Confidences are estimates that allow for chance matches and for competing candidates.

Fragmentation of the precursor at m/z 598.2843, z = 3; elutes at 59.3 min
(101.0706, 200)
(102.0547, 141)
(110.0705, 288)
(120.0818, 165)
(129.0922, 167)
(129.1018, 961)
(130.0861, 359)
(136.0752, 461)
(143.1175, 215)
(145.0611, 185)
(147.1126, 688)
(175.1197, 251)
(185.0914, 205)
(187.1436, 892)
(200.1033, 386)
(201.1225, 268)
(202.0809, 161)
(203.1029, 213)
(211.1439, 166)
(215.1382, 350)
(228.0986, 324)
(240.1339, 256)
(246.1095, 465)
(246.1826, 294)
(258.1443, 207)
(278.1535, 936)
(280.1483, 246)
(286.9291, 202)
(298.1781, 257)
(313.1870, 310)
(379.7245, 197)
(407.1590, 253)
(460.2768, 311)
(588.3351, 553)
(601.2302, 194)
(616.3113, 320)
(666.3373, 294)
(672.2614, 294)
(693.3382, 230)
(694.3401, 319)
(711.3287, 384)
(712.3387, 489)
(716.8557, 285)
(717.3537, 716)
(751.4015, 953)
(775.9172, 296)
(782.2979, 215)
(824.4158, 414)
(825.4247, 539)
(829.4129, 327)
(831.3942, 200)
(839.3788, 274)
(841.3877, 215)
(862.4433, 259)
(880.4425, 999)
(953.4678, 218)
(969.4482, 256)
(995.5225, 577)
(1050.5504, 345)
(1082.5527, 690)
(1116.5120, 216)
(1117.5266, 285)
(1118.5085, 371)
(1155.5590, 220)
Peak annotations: 147.1126: y1+ +K, 246.1826: y2+ +V, 460.2768: y4+ +DV, 588.3351: y5+ +Q, 751.4015: y6+ +Y, 880.4425: y7+ +E, 1050.5504: y9+ +GL, 601.2302: b7+, 672.2614: b8+ +A, 129.1018: y1-H2O+, 130.0861: y1-NH3+, 862.4433: y7-H2O+, 831.3942: y16-NH3++, 782.2979: b10-H2O+, 202.0809: a3+, 200.1033: internal AAG, 313.1870: internal AAGL, 407.1590: internal YQD, 101.0706: immonium Q, 102.0547: immonium E, 136.0752: immonium Y
Ranking:
1. GGDGDQAAAGLEYQDVVK: 0.99
PTMs: none
Molecular formula: C75H117N21O30
Monoisotopic mass: 1791.8275 Da
Precursor error: +2.0 ppm
Share of listed intensity explained: 37%
Bonds covered: 9 of 17
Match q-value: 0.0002
From protein: TMEM205-like domain-containing protein (TGME49_209720, A0A125YSM4)
Position in protein: 175-192
Taxon: Toxoplasma gondii
Observed mass: 1791.831 Da

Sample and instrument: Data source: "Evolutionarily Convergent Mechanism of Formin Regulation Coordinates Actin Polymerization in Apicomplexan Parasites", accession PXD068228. The sample under study is from Toxoplasma gondii ME49. Recorded for this sample: strain: ME49; extract: in-gel tryptic digest. Cleaved with trypsin. The peptides were measured on Orbitrap Eclipse.